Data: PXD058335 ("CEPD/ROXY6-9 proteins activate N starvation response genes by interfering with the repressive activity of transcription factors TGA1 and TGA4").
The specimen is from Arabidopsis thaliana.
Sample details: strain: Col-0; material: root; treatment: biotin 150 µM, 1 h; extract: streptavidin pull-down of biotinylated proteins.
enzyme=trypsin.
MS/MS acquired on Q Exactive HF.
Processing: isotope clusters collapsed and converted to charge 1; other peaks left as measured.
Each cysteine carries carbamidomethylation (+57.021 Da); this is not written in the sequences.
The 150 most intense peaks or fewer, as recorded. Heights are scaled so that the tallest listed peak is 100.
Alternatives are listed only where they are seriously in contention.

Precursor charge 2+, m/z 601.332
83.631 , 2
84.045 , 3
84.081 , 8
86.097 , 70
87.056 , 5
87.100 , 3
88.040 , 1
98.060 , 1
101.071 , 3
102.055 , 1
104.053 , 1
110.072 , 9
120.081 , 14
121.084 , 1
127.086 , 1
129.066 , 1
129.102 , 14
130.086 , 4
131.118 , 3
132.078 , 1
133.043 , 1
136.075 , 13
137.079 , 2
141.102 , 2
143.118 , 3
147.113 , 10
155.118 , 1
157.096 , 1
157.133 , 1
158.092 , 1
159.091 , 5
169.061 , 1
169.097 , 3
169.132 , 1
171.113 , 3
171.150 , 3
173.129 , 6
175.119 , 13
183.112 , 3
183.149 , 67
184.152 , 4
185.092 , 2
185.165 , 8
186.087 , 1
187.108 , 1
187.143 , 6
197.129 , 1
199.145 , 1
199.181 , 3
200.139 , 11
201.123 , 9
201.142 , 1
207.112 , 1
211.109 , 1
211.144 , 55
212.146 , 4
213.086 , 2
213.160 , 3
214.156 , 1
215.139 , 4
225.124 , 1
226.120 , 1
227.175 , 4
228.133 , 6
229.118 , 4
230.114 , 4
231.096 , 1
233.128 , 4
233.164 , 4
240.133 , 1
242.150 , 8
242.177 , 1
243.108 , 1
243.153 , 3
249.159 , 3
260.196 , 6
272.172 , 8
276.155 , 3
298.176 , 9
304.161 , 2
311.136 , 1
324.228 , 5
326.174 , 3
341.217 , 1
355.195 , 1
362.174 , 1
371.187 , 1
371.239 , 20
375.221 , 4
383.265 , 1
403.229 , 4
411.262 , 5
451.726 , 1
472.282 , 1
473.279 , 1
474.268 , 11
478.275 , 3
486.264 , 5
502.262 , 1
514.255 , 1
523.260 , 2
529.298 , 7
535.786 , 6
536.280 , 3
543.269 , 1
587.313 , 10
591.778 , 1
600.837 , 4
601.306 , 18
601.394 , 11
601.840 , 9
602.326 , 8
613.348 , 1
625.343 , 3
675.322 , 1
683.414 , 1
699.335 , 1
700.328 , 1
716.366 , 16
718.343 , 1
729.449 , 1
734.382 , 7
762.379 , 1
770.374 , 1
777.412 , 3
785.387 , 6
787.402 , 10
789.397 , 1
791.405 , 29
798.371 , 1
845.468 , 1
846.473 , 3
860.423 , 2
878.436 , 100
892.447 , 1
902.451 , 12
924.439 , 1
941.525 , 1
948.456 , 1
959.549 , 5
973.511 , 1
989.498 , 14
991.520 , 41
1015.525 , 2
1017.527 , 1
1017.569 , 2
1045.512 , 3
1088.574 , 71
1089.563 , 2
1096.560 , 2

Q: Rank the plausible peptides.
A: LPISGFTDVPR (confidence 99%)

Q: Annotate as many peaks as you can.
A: 86.097 Imm-L/I, 87.100 Imm-L/I 13C, 88.040 Imm-D, 120.081 Imm-F, 121.084 Imm-F 13C, 158.092 y1-NH3, 169.132 int. VP-CO, 173.129 int. IS-CO, 175.119 y1, 183.112 int. IS-H2O, 183.149 a2, 184.152 a2 13C, 197.129 int. VP, 201.123 int. IS, 211.144 b2, 212.146 b2 13C, 272.172 y2, 298.176 int. PIS, 324.228 b3, 355.195 int. PISG, 371.239 y3, 383.265 a4, 411.262 b4, 486.264 y4, 502.262 int. PISGF, 535.786 y10-H2O^2, 536.280 y10-NH3^2, 587.313 y5, 716.366 y6-H2O, 734.382 y6, 791.405 y7, 860.423 y8-H2O, 878.436 y8, 973.511 y9-H2O, 991.520 y9, 1088.574 y10

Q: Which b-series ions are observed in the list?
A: b2, b3 and b4.

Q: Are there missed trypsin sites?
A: Missed sites: 0.

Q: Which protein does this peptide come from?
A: (thale cress) hypothetical protein (AT9943_LOCUS21198, A0A7G2FFJ2), residues 661 to 671; it is shared, with other genes numbering 2.

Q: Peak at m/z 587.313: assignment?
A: At m/z 587.313 the ion is y5, which denotes the last 5 residues (TDVPR), charge 1+.